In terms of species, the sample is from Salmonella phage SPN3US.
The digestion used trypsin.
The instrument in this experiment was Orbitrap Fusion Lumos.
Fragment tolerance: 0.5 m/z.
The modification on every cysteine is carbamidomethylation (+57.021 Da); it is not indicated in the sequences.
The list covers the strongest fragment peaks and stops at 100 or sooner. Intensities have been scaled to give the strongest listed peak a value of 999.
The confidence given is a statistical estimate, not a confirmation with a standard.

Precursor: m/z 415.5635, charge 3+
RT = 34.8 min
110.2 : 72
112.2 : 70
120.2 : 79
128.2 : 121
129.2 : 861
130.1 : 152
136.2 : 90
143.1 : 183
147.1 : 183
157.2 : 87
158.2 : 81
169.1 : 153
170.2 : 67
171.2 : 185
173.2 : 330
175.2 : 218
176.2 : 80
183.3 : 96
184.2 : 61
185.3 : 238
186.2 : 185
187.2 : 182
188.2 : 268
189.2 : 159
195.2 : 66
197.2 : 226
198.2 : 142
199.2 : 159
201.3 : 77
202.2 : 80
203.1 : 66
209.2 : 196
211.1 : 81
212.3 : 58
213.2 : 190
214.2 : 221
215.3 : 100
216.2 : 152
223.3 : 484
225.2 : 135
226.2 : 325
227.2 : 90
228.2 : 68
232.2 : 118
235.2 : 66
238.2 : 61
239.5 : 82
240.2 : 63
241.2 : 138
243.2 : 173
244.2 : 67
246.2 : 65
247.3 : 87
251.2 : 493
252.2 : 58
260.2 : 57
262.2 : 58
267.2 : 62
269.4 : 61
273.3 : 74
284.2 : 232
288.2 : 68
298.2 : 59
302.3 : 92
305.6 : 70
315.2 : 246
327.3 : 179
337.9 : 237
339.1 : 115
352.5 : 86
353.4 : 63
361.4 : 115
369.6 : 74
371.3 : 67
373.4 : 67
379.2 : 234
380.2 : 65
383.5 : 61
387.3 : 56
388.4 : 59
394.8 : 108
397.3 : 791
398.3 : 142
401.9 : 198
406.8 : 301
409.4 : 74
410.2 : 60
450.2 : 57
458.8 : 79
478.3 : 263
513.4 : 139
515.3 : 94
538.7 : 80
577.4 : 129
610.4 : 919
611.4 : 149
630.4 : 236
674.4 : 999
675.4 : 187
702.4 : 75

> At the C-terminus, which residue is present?
Arginine, i.e. R.

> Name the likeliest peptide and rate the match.
1. NTLNKPVVM[Oxidation]GR | high

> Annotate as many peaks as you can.
674.4,y6
188.2,a2
478.3,y4
337.9,y6^2+
379.2,y3
175.2,y1
401.9,y7^2+
675.4,y6 isotope
216.2,b2
577.4,y5
232.2,y2
515.3,y9^2+
458.8,y8^2+
380.2,y3 isotope

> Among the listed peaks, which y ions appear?
y1, y2, y3, y4, y5, y6, y7, y8 and y9.

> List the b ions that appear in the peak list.
b2.

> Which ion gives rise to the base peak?
The ion observed at m/z 674.4 is y6. It represents the last 6 residues (PVVMGR), charge 1+.